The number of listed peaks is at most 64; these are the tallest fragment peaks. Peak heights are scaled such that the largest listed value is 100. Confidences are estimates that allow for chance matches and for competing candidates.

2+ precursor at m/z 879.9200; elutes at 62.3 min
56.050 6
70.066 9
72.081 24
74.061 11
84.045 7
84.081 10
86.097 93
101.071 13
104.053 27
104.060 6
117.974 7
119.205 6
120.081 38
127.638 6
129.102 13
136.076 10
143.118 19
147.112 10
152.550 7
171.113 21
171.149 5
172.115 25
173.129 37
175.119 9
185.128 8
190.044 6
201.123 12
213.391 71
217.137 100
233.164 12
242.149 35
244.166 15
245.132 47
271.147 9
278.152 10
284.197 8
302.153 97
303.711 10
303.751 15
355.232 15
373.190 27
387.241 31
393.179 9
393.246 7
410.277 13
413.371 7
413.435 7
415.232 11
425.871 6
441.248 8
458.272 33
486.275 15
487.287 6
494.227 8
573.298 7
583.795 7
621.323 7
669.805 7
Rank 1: MIGIALSAEDYTTDMK
Estimated confidence: very high, 99%
Chemical formula: C75H123N17O27S2
Measured neutral mass: 1757.825 Da
Order not fixed by the main ion series: M1-I2, L6-T12
Marked peaks: 147.112 = y(1) | 278.152 = y(2) | 393.179 = y(3) | 494.227 = y(4) | 245.132 = b(2) | 302.153 = b(3) | 415.232 = b(4) | 486.275 = b(5) | 129.102 = y(1)-H2O | 217.137 = a(2) | 387.241 = a(4) | 242.149 = internal GIA | 284.197 = internal IGI | 355.232 = internal IGIA | 74.061 = imm. T | 84.045 = imm. E-H2O | 84.081 = imm. K-NH3 | 86.097 = imm. L/I | 104.053 = imm. M | 136.076 = imm. Y

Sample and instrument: Source organism: Fructobacillus tropaeoli. The sample: strain: CRL 2034; material: cell-free extract; medium: MRSf; time: 24 h growth; extract: size-exclusion chromatography selenium peak fraction, trypsin digest. Protein cleavage by trypsin. For these measurements the instrument was Q Exactive HF and fragmentation was done by HCD.